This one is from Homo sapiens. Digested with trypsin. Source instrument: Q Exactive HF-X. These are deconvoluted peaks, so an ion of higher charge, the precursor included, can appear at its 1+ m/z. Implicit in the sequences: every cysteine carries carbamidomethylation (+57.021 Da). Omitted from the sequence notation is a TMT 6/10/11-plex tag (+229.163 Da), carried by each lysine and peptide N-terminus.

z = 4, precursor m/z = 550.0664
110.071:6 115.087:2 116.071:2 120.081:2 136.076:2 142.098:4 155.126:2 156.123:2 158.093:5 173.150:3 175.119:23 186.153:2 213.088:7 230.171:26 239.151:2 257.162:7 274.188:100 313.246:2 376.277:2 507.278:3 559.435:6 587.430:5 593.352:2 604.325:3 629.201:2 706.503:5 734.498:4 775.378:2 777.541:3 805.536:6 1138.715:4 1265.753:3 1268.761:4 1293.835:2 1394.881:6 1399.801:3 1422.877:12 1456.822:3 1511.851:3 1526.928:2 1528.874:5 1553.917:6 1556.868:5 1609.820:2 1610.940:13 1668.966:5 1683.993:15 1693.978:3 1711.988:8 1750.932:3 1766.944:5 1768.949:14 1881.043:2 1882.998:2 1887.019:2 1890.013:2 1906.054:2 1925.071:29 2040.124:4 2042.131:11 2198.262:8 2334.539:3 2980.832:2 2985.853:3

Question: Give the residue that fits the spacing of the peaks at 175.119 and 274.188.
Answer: The difference is 99.069, which corresponds to valine (V), residue mass 99.068.

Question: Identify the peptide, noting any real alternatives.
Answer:
1. KFAMKEMGTPDVR | 99%

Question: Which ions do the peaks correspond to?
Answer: 274.19 y2 | 230.17 cleaved tag | 175.12 y1 | 1683.99 a9 | 1610.94 b8 | 1422.88 b6 | 1711.99 b9 | 257.16 y2-NH3 | 213.09 internal-PD | 559.44 a1 | 1394.88 a6 | 805.54 b3 | 1553.92 b7 | 158.09 y1-NH3 | 587.43 b1 | 706.50 a2 | 734.50 b2 | 777.54 a3 | 1693.98 b9-H2O | 1293.84 b5 | 120.08 immonium F | 1906.05 b11-H2O | 775.38 y7

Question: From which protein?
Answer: Large ribosomal subunit protein eL31 (RPL31, P62899), residues 51 to 63.

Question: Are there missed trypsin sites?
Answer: No cut occurred after K1 and K5, so the count is 2.

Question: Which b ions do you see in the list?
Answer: b1, b2, b3, b5, b6, b7, b8 and b9.